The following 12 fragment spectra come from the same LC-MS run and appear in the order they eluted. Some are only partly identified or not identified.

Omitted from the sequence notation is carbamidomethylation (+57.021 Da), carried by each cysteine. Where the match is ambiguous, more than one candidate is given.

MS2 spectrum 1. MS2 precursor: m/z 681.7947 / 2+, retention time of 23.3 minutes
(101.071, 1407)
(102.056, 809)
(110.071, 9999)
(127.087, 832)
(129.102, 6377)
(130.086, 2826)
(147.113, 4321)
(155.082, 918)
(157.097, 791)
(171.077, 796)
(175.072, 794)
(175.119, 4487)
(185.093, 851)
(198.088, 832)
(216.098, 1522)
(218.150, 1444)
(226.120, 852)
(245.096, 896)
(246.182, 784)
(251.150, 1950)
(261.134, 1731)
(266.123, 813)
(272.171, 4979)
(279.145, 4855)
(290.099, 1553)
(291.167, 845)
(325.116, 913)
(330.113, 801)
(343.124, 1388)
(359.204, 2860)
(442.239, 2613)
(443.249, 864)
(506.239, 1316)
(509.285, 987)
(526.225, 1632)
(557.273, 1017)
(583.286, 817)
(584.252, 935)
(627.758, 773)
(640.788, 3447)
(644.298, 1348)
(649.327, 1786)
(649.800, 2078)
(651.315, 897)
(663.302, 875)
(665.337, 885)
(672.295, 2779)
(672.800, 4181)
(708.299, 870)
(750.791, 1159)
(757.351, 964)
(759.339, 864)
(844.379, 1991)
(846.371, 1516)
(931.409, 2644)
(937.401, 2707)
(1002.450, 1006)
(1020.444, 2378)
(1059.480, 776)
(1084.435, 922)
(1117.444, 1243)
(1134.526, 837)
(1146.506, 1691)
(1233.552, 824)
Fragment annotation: 102.056 -> imm E | 110.071 -> imm H | 129.102 -> y1-H2O+ | 130.086 -> y1-NH3+ | 147.113 -> y1+ | 218.150 -> y2+ | 251.150 -> a2+ | 261.134 -> b2-H2O+ | 279.145 -> b2+ | 937.401 -> y9+ | 1020.444 -> y10-CH4SO+ | 1084.435 -> y10+
Candidates:
1. [Formyl]-IHM[Oxidation]GSCAENTAK	possible
Neutral mass: 1361.575 Da

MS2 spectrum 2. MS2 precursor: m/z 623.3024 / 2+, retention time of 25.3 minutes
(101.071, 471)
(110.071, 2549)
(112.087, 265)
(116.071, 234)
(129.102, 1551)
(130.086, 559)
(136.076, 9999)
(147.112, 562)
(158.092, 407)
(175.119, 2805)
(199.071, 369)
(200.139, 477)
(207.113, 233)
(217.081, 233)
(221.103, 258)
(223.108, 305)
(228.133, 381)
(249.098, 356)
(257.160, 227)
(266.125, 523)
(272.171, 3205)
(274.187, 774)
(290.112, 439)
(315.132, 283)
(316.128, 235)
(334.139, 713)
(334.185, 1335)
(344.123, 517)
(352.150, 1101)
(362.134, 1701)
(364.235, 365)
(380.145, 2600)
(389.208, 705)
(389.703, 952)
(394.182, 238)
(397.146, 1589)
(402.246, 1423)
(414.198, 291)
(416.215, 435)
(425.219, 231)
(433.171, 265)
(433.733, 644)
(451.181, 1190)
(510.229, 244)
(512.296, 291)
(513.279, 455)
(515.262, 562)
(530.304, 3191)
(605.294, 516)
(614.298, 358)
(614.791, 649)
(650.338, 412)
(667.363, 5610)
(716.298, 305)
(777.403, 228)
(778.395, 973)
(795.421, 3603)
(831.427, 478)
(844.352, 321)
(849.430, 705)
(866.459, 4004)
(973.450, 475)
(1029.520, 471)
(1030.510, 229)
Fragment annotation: 101.071 -> imm Q | 110.071 -> imm H | 112.087 -> imm R-NH3 | 136.076 -> imm Y | 158.092 -> y1-NH3+ | 175.119 -> y1+ | 199.071 -> b2-H2O+ | 200.139 -> int(QV-CO) | 217.081 -> b2+ | 228.133 -> int(QV) | 257.160 -> y2-NH3+ | 266.125 -> int(QH) | 274.187 -> y2+ | 334.185 -> y5++ | 352.150 -> a3+ | 362.134 -> b3-H2O+ | 380.145 -> b3+ | 389.703 -> y6-NH3++ | 394.182 -> int(QHQ) | 402.246 -> y3+ | 425.219 -> y7-NH3++ | 433.171 -> b4-H2O+ | 433.733 -> y7++ | 451.181 -> b4+ | 512.296 -> y4-H2O+ | 513.279 -> y4-NH3+ | 515.262 -> y8++ | 530.304 -> y4+ | 614.298 -> parent-H2O++ | 614.791 -> parent-NH3++ | 650.338 -> y5-NH3+ | 667.363 -> y5+ | 716.298 -> b6+ | 778.395 -> y6-NH3+ | 795.421 -> y6+ | 844.352 -> b7+ | 849.430 -> y7-NH3+ | 866.459 -> y7+ | 1029.520 -> y8+
Candidates:
1. [Formyl]-TSYAQHQQVR	probable
Monoisotopic mass: 1244.5898 Da | Share of listed intensity explained: 78% | Neutral mass: 1244.590 Da

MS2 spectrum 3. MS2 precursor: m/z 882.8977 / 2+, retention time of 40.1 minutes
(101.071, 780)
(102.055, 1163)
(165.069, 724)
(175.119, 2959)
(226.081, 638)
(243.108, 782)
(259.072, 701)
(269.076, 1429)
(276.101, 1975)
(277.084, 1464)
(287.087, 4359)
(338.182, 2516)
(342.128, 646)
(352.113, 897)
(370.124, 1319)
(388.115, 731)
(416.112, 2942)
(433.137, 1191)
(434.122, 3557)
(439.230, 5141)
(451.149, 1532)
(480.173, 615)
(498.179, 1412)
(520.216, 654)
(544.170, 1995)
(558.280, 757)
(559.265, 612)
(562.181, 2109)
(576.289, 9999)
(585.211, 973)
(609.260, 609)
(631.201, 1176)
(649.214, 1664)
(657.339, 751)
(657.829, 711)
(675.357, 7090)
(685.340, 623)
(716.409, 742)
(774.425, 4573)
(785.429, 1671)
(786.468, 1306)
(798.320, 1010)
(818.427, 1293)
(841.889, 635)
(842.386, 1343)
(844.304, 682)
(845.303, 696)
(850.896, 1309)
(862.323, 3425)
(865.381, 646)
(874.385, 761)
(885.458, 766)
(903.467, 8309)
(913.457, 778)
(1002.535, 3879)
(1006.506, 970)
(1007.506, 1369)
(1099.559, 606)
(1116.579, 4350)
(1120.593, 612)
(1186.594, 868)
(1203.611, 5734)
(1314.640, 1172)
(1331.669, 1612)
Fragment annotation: 101.071 -> imm Q | 102.055 -> imm E | 175.119 -> y1+ | 269.076 -> b2-H2O+ | 276.101 -> int(M[Oxidation]Q) | 277.084 -> int(EM[Oxidation]) | 287.087 -> b2+ | 338.182 -> y2+ | 370.124 -> b3-CH4SO+ | 416.112 -> b3-H2O+ | 434.122 -> b3+ | 439.230 -> y3+ | 498.179 -> b4-CH4SO+ | 544.170 -> b4-H2O+ | 558.280 -> y4-H2O+ | 559.265 -> y4-NH3+ | 562.181 -> b4+ | 576.289 -> y4+ | 585.211 -> b5-CH4SO+ | 631.201 -> b5-H2O+ | 649.214 -> b5+ | 657.829 -> y11-NH3++ | 675.357 -> y5+ | 774.425 -> y6+ | 798.320 -> b7-CH4SO+ | 845.303 -> b7-NH3+ | 850.896 -> parent-CH4SO++ | 862.323 -> b7+ | 874.385 -> parent-NH3++ | 885.458 -> y7-H2O+ | 903.467 -> y7+ | 1002.535 -> y8+ | 1099.559 -> y9-NH3+ | 1116.579 -> y9+ | 1186.594 -> y10-NH3+ | 1203.611 -> y10+ | 1314.640 -> y11-NH3+ | 1331.669 -> y11+
Candidates:
1. [Formyl]-EEM[Oxidation]QSNVEVVHTYR	probable
Monoisotopic mass: 1763.7785 Da | Share of listed intensity explained: 81% | Neutral mass: 1763.781 Da

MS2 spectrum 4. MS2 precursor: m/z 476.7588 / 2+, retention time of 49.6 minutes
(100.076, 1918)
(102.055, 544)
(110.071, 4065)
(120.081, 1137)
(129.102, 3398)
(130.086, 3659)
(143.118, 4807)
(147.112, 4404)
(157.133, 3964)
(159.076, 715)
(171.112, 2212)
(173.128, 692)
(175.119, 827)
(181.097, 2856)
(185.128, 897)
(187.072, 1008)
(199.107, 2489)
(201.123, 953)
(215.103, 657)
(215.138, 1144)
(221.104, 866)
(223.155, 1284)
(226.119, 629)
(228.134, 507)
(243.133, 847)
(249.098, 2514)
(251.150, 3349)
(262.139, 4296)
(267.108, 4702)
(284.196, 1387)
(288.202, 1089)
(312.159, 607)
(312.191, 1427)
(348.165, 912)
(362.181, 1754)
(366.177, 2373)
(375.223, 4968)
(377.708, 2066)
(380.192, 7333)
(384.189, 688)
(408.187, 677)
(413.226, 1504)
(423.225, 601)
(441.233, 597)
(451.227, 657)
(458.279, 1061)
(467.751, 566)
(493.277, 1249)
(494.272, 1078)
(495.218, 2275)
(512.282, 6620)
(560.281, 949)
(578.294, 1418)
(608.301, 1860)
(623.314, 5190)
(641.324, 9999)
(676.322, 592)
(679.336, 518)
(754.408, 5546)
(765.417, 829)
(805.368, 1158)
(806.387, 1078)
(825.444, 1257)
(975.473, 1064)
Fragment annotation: 100.076 -> a1+ | 102.055 -> imm E | 110.071 -> imm H | 129.102 -> y1-H2O+ | 130.086 -> y1-NH3+ | 147.112 -> y1+ | 157.133 -> int(AI-CO) | 171.112 -> a2+ | 181.097 -> b2-H2O+ | 185.128 -> int(AI) | 199.107 -> b2+ | 215.138 -> int(IE-CO) | 223.155 -> int(HL-CO) | 243.133 -> int(IE) | 249.098 -> int(EH-H2O) | 251.150 -> int(HL) | 262.139 -> y2+ | 267.108 -> int(EH) | 284.196 -> a3+ | 312.159 -> y5-H2O++ | 312.191 -> b3+ | 362.181 -> int(IEH-H2O) | 366.177 -> int(HLD) | 375.223 -> y3+ | 377.708 -> y6++ | 380.192 -> int(IEH) | 413.226 -> y7++ | 423.225 -> b4-H2O+ | 441.233 -> b4+ | 451.227 -> int(AIEH) | 467.751 -> parent-H2O++ | 493.277 -> int(IEHL) | 494.272 -> y4-H2O+ | 495.218 -> int(EHLD) | 512.282 -> y4+ | 560.281 -> b5-H2O+ | 578.294 -> b5+ | 623.314 -> y5-H2O+ | 641.324 -> y5+ | 754.408 -> y6+ | 825.444 -> y7+
Candidates:
1. [Formyl]-VAIEHLDK	probable
Monoisotopic mass: 951.5025 Da | Share of listed intensity explained: 82% | Neutral mass: 951.503 Da

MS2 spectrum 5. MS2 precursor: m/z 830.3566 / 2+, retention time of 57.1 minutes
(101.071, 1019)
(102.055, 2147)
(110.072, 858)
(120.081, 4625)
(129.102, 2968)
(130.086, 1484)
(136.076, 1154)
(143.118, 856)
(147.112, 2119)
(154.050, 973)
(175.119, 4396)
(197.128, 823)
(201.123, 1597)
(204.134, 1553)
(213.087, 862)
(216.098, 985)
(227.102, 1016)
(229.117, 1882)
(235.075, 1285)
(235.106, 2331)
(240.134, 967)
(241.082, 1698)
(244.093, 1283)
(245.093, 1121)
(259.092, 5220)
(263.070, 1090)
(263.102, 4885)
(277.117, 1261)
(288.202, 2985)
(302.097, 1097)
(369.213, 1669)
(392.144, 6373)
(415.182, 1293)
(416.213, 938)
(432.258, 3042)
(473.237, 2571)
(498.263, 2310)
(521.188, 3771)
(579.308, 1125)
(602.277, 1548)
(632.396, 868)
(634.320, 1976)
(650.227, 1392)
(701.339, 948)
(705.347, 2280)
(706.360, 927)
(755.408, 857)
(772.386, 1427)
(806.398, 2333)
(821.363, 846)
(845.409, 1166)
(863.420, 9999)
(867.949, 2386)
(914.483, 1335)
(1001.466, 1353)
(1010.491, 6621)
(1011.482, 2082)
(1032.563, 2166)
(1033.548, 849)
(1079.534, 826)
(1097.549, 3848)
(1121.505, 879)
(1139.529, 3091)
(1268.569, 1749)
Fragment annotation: 102.055 -> imm E | 120.081 -> imm F | 175.119 -> y1+ | 235.106 -> a2+ | 241.082 -> int(EE-H2O) | 245.093 -> b2-H2O+ | 259.092 -> int(EE) | 263.102 -> b2+ | 277.117 -> int(FE) | 392.144 -> b3+ | 432.258 -> y3+ | 521.188 -> b4+ | 634.320 -> y5+ | 650.227 -> b5+ | 705.347 -> y6+ | 806.398 -> y7+ | 821.363 -> parent-H2O++ | 845.409 -> y8-H2O+ | 863.420 -> y8+ | 1010.491 -> y9+ | 1121.505 -> y10-H2O+ | 1139.529 -> y10+ | 1268.569 -> y11+
Candidates:
1. [Formyl]-SFEEEFGTASDKER	probable
Monoisotopic mass: 1658.7060 Da | Share of listed intensity explained: 55% | Neutral mass: 1658.699 Da

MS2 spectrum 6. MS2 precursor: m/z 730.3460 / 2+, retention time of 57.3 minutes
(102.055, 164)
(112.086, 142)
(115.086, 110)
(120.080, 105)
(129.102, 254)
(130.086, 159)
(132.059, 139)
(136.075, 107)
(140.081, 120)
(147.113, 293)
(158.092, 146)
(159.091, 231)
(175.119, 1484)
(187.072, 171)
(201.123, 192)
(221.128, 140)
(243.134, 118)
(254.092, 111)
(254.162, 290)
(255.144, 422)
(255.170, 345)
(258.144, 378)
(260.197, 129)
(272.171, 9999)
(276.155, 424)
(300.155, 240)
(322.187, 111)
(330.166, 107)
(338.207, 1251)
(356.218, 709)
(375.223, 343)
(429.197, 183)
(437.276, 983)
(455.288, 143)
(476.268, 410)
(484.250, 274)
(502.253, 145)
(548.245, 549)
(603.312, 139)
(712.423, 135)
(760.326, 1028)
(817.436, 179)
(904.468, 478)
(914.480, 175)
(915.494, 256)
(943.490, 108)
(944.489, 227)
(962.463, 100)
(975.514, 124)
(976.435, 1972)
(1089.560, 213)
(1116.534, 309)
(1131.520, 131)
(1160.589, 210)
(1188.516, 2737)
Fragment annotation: 102.055 -> imm E | 112.086 -> imm R-NH3 | 120.080 -> imm F | 158.092 -> y1-NH3+ | 175.119 -> y1+ | 187.072 -> int(AD) | 243.134 -> b2+ | 254.162 -> y2-H2O+ | 255.144 -> y2-NH3+ | 272.171 -> y2+ | 429.197 -> b4+ | 484.250 -> y4+ | 548.245 -> int(DFRE) | 976.435 -> b8+ | 1188.516 -> b10+
Candidates:
1. [Formyl]-LTADFREDPDPR	possible
Neutral mass: 1458.677 Da

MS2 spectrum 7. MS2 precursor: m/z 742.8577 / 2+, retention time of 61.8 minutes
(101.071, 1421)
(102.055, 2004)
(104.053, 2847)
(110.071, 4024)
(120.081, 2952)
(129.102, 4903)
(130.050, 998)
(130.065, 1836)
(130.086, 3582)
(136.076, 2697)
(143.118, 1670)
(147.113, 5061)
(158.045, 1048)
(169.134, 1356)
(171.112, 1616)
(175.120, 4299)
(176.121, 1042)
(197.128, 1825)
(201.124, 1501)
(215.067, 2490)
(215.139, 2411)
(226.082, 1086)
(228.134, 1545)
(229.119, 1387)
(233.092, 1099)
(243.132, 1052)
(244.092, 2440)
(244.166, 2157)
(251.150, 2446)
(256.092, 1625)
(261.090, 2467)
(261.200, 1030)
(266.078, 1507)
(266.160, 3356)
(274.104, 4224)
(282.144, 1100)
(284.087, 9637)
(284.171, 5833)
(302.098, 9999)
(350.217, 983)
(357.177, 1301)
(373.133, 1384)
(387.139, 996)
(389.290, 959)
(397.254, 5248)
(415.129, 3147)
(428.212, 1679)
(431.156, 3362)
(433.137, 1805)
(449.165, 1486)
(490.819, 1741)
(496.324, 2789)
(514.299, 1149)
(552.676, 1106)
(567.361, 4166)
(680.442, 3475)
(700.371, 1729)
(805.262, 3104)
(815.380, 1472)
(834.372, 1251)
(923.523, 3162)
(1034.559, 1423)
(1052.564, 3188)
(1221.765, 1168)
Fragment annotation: 102.055 -> imm E | 104.053 -> imm M | 110.071 -> imm H | 129.102 -> y1-H2O+ | 130.050 -> a1+ | 130.086 -> y1-NH3+ | 143.118 -> int(AV-CO) | 147.113 -> y1+ | 158.045 -> b1+ | 171.112 -> int(AV) | 215.067 -> b2+ | 215.139 -> int(EI-CO) | 226.082 -> int(EN-H2O) | 243.132 -> int(EI) | 244.092 -> int(EN) | 251.150 -> int(LH) | 261.090 -> int(ME) | 266.160 -> y2-H2O+ | 274.104 -> a3+ | 284.087 -> b3-H2O+ | 284.171 -> y2+ | 302.098 -> b3+ | 350.217 -> int(VLH) | 357.177 -> int(NEI) | 373.133 -> int(ENE) | 397.254 -> y3+ | 415.129 -> b4-H2O+ | 428.212 -> int(NEIA) | 433.137 -> b4+ | 496.324 -> y4+ | 567.361 -> y5+ | 680.442 -> y6+ | 805.262 -> b7+ | 923.523 -> y8+ | 1034.559 -> y9-H2O+ | 1052.564 -> y9+
Candidates:
1. [Formyl]-EGSMENEIAVLHK	probable
Monoisotopic mass: 1483.6977 Da | Share of listed intensity explained: 71% | Neutral mass: 1483.701 Da

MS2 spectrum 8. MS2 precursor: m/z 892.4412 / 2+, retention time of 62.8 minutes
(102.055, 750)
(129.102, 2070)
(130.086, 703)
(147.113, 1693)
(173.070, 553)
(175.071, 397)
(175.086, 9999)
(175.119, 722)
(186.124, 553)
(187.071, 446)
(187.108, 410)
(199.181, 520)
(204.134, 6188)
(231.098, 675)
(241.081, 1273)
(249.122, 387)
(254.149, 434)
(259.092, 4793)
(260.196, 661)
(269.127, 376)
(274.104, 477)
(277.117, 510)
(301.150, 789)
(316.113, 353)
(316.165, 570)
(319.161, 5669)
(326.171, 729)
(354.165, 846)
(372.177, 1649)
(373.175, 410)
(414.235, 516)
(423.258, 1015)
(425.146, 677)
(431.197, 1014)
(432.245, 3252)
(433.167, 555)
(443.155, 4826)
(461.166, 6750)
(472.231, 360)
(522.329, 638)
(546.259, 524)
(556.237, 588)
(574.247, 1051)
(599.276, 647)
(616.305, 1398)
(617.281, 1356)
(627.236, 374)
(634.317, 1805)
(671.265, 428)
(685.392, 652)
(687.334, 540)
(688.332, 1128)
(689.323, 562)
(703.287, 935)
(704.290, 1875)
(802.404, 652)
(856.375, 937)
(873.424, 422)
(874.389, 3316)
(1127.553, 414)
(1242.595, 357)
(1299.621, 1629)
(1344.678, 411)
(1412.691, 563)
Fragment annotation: 102.055 -> a1+ | 129.102 -> y1-H2O+ | 130.086 -> y1-NH3+ | 147.113 -> y1+ | 231.098 -> a2+ | 241.081 -> b2-H2O+ | 259.092 -> b2+ | 260.196 -> y2+ | 354.165 -> b3-H2O+ | 372.177 -> b3+ | 423.258 -> y3+ | 522.329 -> y4+ | 685.392 -> y5+ | 1242.595 -> y10+ | 1299.621 -> y11+ | 1412.691 -> y12+
Candidates:
1. EEIIGN[Deamidated]GEQQYVYLK	confident
Monoisotopic mass: 1782.8676 Da | Share of listed intensity explained: 23% | Neutral mass: 1782.868 Da

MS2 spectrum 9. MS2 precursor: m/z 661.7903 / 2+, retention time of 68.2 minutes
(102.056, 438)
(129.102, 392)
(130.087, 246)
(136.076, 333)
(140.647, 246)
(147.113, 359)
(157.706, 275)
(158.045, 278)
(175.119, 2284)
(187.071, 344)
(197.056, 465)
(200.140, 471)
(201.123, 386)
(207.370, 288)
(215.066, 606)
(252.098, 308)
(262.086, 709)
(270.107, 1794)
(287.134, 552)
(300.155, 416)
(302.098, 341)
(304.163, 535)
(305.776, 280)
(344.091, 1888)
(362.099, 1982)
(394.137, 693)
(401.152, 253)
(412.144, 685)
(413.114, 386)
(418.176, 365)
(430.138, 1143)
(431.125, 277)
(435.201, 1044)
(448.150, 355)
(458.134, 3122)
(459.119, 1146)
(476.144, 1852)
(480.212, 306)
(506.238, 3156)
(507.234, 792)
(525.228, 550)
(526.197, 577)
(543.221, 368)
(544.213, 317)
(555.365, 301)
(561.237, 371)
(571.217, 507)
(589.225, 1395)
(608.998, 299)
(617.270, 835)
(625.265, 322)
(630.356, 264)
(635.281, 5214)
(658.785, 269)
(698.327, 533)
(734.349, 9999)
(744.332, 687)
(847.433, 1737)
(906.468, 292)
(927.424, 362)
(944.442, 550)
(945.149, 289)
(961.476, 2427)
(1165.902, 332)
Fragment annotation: 102.056 -> imm E | 158.045 -> b1+ | 175.119 -> y1+ | 187.071 -> a2+ | 197.056 -> b2-H2O+ | 215.066 -> b2+ | 262.086 -> int(M[Oxidation]N) | 287.134 -> y2-NH3+ | 300.155 -> int(VEA) | 304.163 -> y2+ | 344.091 -> b3-H2O+ | 362.099 -> b3+ | 412.144 -> b4-CH4SO+ | 418.176 -> y3-NH3+ | 435.201 -> y3+ | 448.150 -> a4+ | 458.134 -> b4-H2O+ | 459.119 -> b4-NH3+ | 476.144 -> b4+ | 506.238 -> y4+ | 525.228 -> b5-CH4SO+ | 561.237 -> a5+ | 571.217 -> b5-H2O+ | 589.225 -> b5+ | 617.270 -> y5-H2O+ | 635.281 -> y5+ | 734.349 -> y6+ | 847.433 -> y7+ | 944.442 -> y8-NH3+ | 961.476 -> y8+
Candidates:
1. [Formyl]-EGM[Oxidation]NIVEAMER	probable
Monoisotopic mass: 1321.5642 Da | Share of listed intensity explained: 76% | Neutral mass: 1321.566 Da

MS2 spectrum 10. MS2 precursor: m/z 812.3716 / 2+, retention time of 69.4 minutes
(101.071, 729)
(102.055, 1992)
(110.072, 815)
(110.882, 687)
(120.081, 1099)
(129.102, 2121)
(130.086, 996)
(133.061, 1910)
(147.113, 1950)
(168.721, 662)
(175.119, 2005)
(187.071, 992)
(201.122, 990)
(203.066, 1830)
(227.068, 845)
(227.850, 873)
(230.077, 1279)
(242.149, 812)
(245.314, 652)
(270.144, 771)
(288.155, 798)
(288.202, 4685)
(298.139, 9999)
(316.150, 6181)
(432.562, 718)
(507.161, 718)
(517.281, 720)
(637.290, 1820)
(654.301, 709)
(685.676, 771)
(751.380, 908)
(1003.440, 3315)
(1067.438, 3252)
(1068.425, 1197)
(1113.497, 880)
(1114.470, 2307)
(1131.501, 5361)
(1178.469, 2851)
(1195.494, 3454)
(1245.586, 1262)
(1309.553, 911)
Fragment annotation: 101.071 -> imm Q | 102.055 -> imm E | 120.081 -> imm F | 175.119 -> y1+ | 187.071 -> int(GE) | 201.122 -> int(SL) | 203.066 -> b2+ | 242.149 -> int(LQ) | 288.155 -> a3+ | 288.202 -> y2+ | 298.139 -> b3-H2O+ | 316.150 -> b3+ | 637.290 -> y5+ | 654.301 -> b6+ | 1003.440 -> y9-CH4SO+ | 1067.438 -> y9+ | 1131.501 -> y10-CH4SO+ | 1178.469 -> y10-NH3+ | 1195.494 -> y10+
Candidates:
1. DSLLQD[Dehydrated]GEFSM[Oxidation]DLR	likely
2. DSLLQDGE[Dehydrated]FSM[Oxidation]DLR	unlikely
The site of the modification is ambiguous.
Neutral mass: 1622.729 Da

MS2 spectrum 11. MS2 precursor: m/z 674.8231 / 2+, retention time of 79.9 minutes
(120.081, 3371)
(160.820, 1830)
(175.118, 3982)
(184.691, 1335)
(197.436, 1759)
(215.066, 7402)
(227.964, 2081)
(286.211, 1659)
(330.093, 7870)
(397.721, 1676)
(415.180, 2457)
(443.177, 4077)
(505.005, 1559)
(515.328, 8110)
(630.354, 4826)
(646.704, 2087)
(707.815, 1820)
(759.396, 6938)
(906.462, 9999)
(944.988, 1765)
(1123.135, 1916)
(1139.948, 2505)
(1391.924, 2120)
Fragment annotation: 120.081 -> imm F | 175.118 -> y1+ | 215.066 -> b2+ | 330.093 -> b3+ | 415.180 -> a4+ | 443.177 -> b4+ | 515.328 -> y5+ | 630.354 -> y6+ | 759.396 -> y7+ | 906.462 -> y8+
Candidates:
1. [Formyl]-GEDLFEDGGIIR	probable
Monoisotopic mass: 1347.6307 Da | Share of listed intensity explained: 71% | Neutral mass: 1347.632 Da

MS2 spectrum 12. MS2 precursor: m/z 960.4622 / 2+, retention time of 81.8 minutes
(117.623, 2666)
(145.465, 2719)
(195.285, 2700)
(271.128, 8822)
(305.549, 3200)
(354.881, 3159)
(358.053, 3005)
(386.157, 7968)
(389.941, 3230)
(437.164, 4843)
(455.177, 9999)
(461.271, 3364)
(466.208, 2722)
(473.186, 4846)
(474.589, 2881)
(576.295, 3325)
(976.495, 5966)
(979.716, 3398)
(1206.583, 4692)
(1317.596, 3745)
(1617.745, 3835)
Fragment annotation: 271.128 -> b2+ | 386.157 -> b3+ | 455.177 -> b4-H2O+ | 461.271 -> y4+ | 473.186 -> b4+ | 576.295 -> y5+ | 976.495 -> y9+ | 1206.583 -> y11+
Candidates:
1. [Formyl]-ELDSLQTEAESLDNTVK	possible
Neutral mass: 1918.910 Da

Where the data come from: Material from Homo sapiens was analysed. VCaP cells lysed in 5% SDS, trypsin digestion (S-trap), high-pH reverse phase fractionation into 6 fractions, 2 h nanoLC-MS/MS on Q Exactive Plus, label-free quantification with MaxQuant. Conditions of this sample: strain: VCaP; material: prostate cancer cell line. Peptides were produced with trypsin as the protease. Fragmentation: HCD; instrument: Q Exactive Plus.